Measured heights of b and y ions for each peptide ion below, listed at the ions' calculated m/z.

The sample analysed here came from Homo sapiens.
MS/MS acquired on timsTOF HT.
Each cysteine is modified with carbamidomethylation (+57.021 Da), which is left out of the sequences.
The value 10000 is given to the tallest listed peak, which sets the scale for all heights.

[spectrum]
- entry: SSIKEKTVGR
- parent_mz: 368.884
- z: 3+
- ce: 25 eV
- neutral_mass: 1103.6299
│ mass/charge │ Relative │ annotation │
│ 232.14 │ 5420 │ y2 │
│ 331.21 │ 5039 │ y3 │
│ 409.25 │ 9468 │ y7++ │
│ 432.26 │ 3970 │ y4 │
│ 509.31 │ 4734 │ y9++ │
│ 560.35 │ 3970 │ y5 │
│ 673.39 │ 4810 │ b6 │
│ 689.39 │ 10000 │ y6 │
│ 817.49 │ 3511 │ y7 │

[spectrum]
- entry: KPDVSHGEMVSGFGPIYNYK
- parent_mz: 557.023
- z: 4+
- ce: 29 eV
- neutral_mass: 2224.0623
│ mass/charge │ Relative │ annotation │
│ 310.18 │ 2275 │ y2 │
│ 341.18 │ 2275 │ b3 │
│ 350.69 │ 7832 │ y5++ │
│ 361.19 │ 4919 │ b7++ │
│ 399.21 │ 4285 │ y6++ │
│ 424.22 │ 5132 │ y3 │
│ 425.71 │ 7617 │ b8++ │
│ 427.72 │ 7832 │ y7++ │
│ 491.23 │ 9312 │ b9++ │
│ 527.28 │ 3545 │ b5 │
│ 540.76 │ 3545 │ b10++ │
│ 584.28 │ 3704 │ b11++ │
│ 587.28 │ 8467 │ y4 │
│ 612.79 │ 10000 │ b12++ │
│ 664.34 │ 1958 │ b6 │
│ 686.32 │ 3281 │ b13++ │
│ 700.37 │ 2434 │ y5 │
│ 714.83 │ 4075 │ b14++ │
│ 721.36 │ 1641 │ b7 │
│ 763.36 │ 3545 │ b15++ │
│ 797.42 │ 5503 │ y6 │
│ 850.41 │ 4021 │ b8 │
│ 854.44 │ 3281 │ y7 │
│ 981.45 │ 2856 │ b9 │
│ 1080.51 │ 2380 │ b10 │
│ 1224.57 │ 2222 │ b12 │

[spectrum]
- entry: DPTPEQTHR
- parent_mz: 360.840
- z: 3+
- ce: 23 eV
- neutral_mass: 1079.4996
│ mass/charge │ Relative │ annotation │
│ 271.15 │ 3787 │ y4++ │
│ 312.18 │ 3022 │ y2 │
│ 335.67 │ 5234 │ y5++ │
│ 384.19 │ 6045 │ y6++ │
│ 413.23 │ 4426 │ y3 │
│ 434.72 │ 3149 │ y7++ │
│ 541.28 │ 10000 │ y4 │
│ 670.33 │ 2468 │ y5 │
│ 767.38 │ 3660 │ y6 │

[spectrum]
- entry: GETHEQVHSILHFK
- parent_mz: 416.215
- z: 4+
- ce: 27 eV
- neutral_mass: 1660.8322
│ mass/charge │ Relative │ annotation │
│ 294.18 │ 8486 │ y2 │
│ 431.24 │ 10000 │ y3 │
│ 490.79 │ 7173 │ y8++ │
│ 503.22 │ 7173 │ b9++ │
│ 544.32 │ 5352 │ y4 │
│ 657.41 │ 3940 │ y5 │
│ 682.28 │ 3132 │ b6 │
│ 744.44 │ 5352 │ y6 │

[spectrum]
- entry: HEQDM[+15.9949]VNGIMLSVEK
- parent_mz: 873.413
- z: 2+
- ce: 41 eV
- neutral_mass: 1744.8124
│ mass/charge │ Relative │ annotation │
│ 267.11 │ 7163 │ b2 │
│ 375.22 │ 10000 │ y3 │
│ 395.17 │ 9404 │ b3 │
│ 462.26 │ 5522 │ y4 │
│ 510.19 │ 7314 │ b4 │
│ 575.34 │ 5522 │ y5 │
│ 706.38 │ 7461 │ y6 │
│ 756.30 │ 4329 │ b6 │
│ 819.46 │ 6270 │ y7 │
│ 927.36 │ 8506 │ b8 │
│ 990.53 │ 4924 │ y9 │
│ 1040.45 │ 5522 │ b9 │
│ 1089.60 │ 9253 │ y10 │
│ 1171.49 │ 6567 │ b10 │

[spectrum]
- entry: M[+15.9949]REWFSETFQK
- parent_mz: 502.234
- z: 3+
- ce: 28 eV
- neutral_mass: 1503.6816
│ mass/charge │ Relative │ annotation │
│ 275.17 │ 1561 │ y2 │
│ 310.14 │ 2974 │ b4++ │
│ 370.18 │ 2883 │ y6++ │
│ 383.67 │ 2102 │ b5++ │
│ 422.24 │ 4834 │ y3 │
│ 427.19 │ 1771 │ b6++ │
│ 433.19 │ 6729 │ b3 │
│ 523.29 │ 5586 │ y4 │
│ 619.27 │ 10000 │ b4 │
│ 652.33 │ 3875 │ y5 │
│ 739.36 │ 7295 │ y6 │
│ 766.33 │ 1351 │ b5 │
│ 853.37 │ 1711 │ b6 │
│ 886.43 │ 991 │ y7 │
│ 982.41 │ 1952 │ b7 │
│ 1072.51 │ 991 │ y8 │
│ 1083.46 │ 1141 │ b8 │

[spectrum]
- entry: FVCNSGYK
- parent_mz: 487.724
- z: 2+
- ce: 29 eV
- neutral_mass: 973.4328
│ mass/charge │ Relative │ annotation │
│ 247.14 │ 518 │ b2 │
│ 310.18 │ 430 │ y2 │
│ 367.20 │ 803 │ y3 │
│ 407.17 │ 369 │ b3 │
│ 454.23 │ 1982 │ y4 │
│ 521.22 │ 198 │ b4 │
│ 568.27 │ 1484 │ y5 │
│ 608.25 │ 247 │ b5 │
│ 665.27 │ 301 │ b6 │
│ 728.30 │ 10000 │ y6 │
│ 827.37 │ 2166 │ y7 │

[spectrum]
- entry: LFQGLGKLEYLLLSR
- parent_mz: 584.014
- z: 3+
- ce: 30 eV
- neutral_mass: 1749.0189
│ mass/charge │ Relative │ annotation │
│ 488.32 │ 3401 │ y4 │
│ 601.40 │ 3899 │ y5 │
│ 681.41 │ 6899 │ y12++ │
│ 745.44 │ 6499 │ y13++ │
│ 764.47 │ 5200 │ y6 │
│ 893.51 │ 3799 │ y7 │
│ 1006.59 │ 10000 │ y8 │

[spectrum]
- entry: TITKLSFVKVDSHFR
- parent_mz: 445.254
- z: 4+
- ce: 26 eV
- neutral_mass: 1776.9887
│ mass/charge │ Relative │ annotation │
│ 273.64 │ 4827 │ y4++ │
│ 444.74 │ 5518 │ y7++ │
│ 546.28 │ 6436 │ y4 │
│ 567.81 │ 5630 │ y9++ │
│ 611.32 │ 6094 │ y10++ │
│ 661.31 │ 9424 │ y5 │
│ 667.86 │ 10000 │ y11++ │
│ 760.37 │ 4023 │ y6 │
│ 782.44 │ 3562 │ y13++ │
│ 802.45 │ 2874 │ b14++ │
│ 888.47 │ 6665 │ y7 │
│ 1134.61 │ 3103 │ y9 │

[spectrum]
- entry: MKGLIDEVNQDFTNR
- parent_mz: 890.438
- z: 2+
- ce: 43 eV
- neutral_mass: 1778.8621
│ mass/charge │ Relative │ annotation │
│ 260.14 │ 8462 │ b2 │
│ 430.25 │ 10000 │ b4 │
│ 537.28 │ 7402 │ y4 │
│ 543.33 │ 6440 │ b5 │
│ 652.30 │ 6538 │ y5 │
│ 658.36 │ 8462 │ b6 │
│ 787.40 │ 5576 │ b7 │
│ 894.41 │ 4614 │ y7 │
│ 1122.52 │ 4424 │ y9 │
│ 1128.57 │ 4231 │ b10 │
│ 1237.54 │ 5479 │ y10 │
│ 1243.60 │ 5576 │ b11 │
│ 1350.63 │ 4136 │ y11 │
│ 1390.67 │ 4424 │ b12 │
│ 1520.73 │ 5386 │ y13 │

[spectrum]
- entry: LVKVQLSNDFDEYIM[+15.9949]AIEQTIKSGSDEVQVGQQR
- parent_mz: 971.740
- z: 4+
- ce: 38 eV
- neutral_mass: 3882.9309
│ mass/charge │ Relative │ annotation │
│ 407.73 │ 6855 │ y7++ │
│ 431.24 │ 4517 │ y3 │
│ 472.25 │ 4436 │ y8++ │
│ 488.26 │ 7905 │ y4 │
│ 499.29 │ 5405 │ b9++ │
│ 568.38 │ 10000 │ b5 │
│ 587.33 │ 3953 │ y5 │
│ 630.34 │ 6772 │ b11++ │
│ 681.47 │ 3792 │ b6 │
│ 715.38 │ 2822 │ y6 │
│ 814.45 │ 3872 │ y7 │
│ 832.93 │ 6289 │ b14++ │
│ 943.50 │ 4436 │ y8 │
│ 944.97 │ 6533 │ y17++ │
│ 1001.51 │ 5244 │ y18++ │
│ 1037.03 │ 4517 │ y19++ │
│ 1063.03 │ 4839 │ b18++ │
│ 1110.55 │ 2983 │ y20++ │
│ 1167.09 │ 3386 │ y21++ │
│ 1289.61 │ 4033 │ y12 │
│ 1313.14 │ 4919 │ y23++ │
│ 1370.20 │ 5161 │ b24++ │

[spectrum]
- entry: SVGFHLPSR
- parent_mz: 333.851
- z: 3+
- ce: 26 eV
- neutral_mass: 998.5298
│ mass/charge │ Relative │ annotation │
│ 262.15 │ 2942 │ y2 │
│ 305.18 │ 2012 │ y5++ │
│ 359.20 │ 10000 │ y3 │
│ 456.76 │ 1952 │ y8++ │
│ 472.29 │ 7358 │ y4 │
│ 609.35 │ 1561 │ y5 │
│ 756.42 │ 1652 │ y6 │
│ 813.44 │ 931 │ y7 │

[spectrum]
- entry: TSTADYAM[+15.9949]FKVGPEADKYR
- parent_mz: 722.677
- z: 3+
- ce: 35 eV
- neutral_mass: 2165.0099
│ mass/charge │ Relative │ annotation │
│ 290.13 │ 2803 │ b3 │
│ 468.23 │ 7803 │ y8++ │
│ 476.20 │ 4546 │ b5 │
│ 517.77 │ 5229 │ y9++ │
│ 581.30 │ 2576 │ y4 │
│ 581.81 │ 4546 │ y10++ │
│ 639.26 │ 4470 │ b6 │
│ 652.34 │ 2954 │ y5 │
│ 655.35 │ 3940 │ y11++ │
│ 728.87 │ 7729 │ y12++ │
│ 764.38 │ 5303 │ y13++ │
│ 781.38 │ 4697 │ y6 │
│ 845.92 │ 7271 │ y14++ │
│ 878.44 │ 3181 │ y7 │
│ 903.43 │ 6138 │ y15++ │
│ 935.46 │ 6289 │ y8 │
│ 938.95 │ 7197 │ y16++ │
│ 989.47 │ 10000 │ y17++ │
│ 1032.99 │ 3789 │ y18++ │
│ 1034.53 │ 4243 │ y9 │
│ 1162.62 │ 2727 │ y10 │
│ 1309.69 │ 4546 │ y11 │